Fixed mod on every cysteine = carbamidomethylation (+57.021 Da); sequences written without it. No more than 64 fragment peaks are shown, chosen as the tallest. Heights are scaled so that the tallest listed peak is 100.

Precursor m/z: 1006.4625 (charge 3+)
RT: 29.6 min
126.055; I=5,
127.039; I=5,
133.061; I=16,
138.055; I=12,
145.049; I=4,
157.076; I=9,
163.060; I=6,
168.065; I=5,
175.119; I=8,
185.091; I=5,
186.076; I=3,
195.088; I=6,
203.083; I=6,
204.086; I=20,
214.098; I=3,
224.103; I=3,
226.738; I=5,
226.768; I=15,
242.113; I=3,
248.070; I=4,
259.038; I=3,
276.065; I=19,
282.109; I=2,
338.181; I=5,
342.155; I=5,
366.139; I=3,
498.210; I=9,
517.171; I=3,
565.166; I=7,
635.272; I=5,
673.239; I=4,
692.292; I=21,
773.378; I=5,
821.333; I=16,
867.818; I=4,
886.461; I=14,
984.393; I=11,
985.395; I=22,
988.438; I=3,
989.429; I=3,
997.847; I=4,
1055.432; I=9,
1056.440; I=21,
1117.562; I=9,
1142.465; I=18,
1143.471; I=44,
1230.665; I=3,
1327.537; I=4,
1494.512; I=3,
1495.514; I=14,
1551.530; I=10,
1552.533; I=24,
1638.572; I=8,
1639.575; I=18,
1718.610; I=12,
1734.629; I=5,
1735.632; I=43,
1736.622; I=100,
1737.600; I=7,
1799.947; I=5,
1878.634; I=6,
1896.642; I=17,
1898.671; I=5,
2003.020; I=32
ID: GHFFNGIIPQN[+1216.4229]ESLVK isolated at M+1 - probable
Modifications: an N-glycan of composition HexNAc2Hex5 on N11
Theoretical neutral mass: 3015.3595 Da
Intensity explained: 15%
Cleavages seen: 4 of 15
Residues the ladder does not order: G1-H2, F4-I7, P9-K16
Marked peaks:
HexNAc fragment oxonium	138.06
HexNAc-2H2O oxonium	168.07
HexNAc-H2O oxonium	186.08
b2+	195.09
HexNAc oxonium	204.09
b3+	342.16
HexHexNAc oxonium	366.14
b7+	773.38
b8+	886.46
Y0+	1799.95
Y1+	2003.02

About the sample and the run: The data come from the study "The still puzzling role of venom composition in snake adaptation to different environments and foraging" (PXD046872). Conditions of this sample: material: venom (pooled per species); extract: in-solution tryptic digest (FASP); setting: wild-caught, Amazon rainforest. The protease here was trypsin. The instrument was Orbitrap Exploris 480.